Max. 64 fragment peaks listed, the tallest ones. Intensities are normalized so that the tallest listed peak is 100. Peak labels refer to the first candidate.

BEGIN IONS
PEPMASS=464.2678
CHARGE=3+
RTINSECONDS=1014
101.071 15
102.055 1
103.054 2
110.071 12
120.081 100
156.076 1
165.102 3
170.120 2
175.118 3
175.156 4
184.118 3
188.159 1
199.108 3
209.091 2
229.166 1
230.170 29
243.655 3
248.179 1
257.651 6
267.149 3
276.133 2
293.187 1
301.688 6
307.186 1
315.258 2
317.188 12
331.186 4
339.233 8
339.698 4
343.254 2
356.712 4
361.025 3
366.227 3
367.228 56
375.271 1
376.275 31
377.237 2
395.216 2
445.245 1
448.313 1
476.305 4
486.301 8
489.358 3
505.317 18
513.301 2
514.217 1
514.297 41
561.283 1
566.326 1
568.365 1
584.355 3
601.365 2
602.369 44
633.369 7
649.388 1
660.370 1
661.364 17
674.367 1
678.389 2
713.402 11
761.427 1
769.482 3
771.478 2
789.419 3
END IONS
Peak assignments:
120.08 → F immonium
367.23 → b1+
602.37 → y3+
514.30 → b2+
376.28 → y1+
230.17 → intact tag
505.32 → y2+
661.36 → b3+
101.07 → Q immonium
110.07 → H immonium
713.40 → y4-NH3+
339.23 → a1+
486.30 → a2+
633.37 → a3+
301.69 → y3++
257.65 → b2++
356.71 → y4-H2O++
331.19 → b3++
789.42 → b4+
184.12 → b1++
584.36 → y3-H2O+
276.13 → int. FQ
395.22 → b4++
102.06 → E immonium
761.43 → a4+
What it could be:
1. (+229.16)-HFFQPEK(+229.16): near certain, 98%
Mods: a TMT 6/10/11-plex tag on the N-terminus and a TMT 6/10/11-plex tag on K7; Elemental formula: C61[13C]8H101N13[15N]2O15; Monoisotopic mass: 1389.7811 Da; Error: +0.4 ppm; Explained intensity: 82%; Neutral mass: 1389.782 Da

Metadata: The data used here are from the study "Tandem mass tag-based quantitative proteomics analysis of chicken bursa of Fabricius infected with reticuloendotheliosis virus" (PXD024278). The origin of the sample is Gallus gallus. Conditions of this sample: strain: specific-pathogen-free chicken; material: bursa of Fabricius; fraction: 5. Digest: trypsin. Run on Q Exactive Plus, fragmented with HCD.